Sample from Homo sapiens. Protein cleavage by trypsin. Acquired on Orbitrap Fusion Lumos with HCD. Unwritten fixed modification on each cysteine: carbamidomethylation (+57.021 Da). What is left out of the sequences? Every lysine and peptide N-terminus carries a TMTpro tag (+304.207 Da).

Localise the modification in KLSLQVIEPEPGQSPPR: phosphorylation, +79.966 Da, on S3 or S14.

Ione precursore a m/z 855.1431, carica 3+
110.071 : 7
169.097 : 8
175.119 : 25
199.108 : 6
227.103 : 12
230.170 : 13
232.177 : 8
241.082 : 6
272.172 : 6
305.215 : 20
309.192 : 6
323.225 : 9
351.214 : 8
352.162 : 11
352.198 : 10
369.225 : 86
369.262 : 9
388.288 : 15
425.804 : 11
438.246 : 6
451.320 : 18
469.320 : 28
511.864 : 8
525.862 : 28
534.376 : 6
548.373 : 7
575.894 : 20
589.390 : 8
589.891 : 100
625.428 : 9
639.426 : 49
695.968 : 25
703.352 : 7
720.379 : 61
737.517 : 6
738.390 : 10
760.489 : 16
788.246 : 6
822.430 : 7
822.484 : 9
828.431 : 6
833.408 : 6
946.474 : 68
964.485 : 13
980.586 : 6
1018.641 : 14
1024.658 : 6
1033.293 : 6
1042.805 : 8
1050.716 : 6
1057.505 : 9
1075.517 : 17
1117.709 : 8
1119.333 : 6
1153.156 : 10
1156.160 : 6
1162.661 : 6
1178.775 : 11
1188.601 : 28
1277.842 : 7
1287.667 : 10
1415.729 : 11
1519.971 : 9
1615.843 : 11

With the modification on S14 there is a fit to b3(2+) at 469.320, b5(2+) at 589.891 and b6(2+) at 639.426; with it on S3 there is not. The modified residue is S14: KLSLQVIEPEPGQS(ph)PPR.

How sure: 0.99
Identified fragments:
m/z 175.12: y1
m/z 199.11: int(EP-28)
m/z 227.10: int(EP)
m/z 272.17: y2
m/z 305.22: intact tag
m/z 351.21: y3-18
m/z 352.20: y3-17
m/z 369.23: y3
m/z 369.26: b1(2+)
m/z 425.80: b2(2+)
m/z 438.25: y4-98
m/z 469.32: b3(2+)
m/z 525.86: b4(2+)
m/z 589.89: b5(2+)
m/z 639.43: b6(2+)
m/z 695.97: b7(2+)
m/z 720.38: y7-98
m/z 737.52: b1
m/z 760.49: b8(2+)
m/z 822.48: parent-98(3+)
m/z 946.47: y9-98
m/z 1050.72: b4
m/z 1075.52: y10-98
m/z 1178.78: b5
m/z 1188.60: y11-98
m/z 1277.84: b6
m/z 1287.67: y12-98
m/z 1415.73: y13-98
m/z 1519.97: b8
m/z 1615.84: y15-98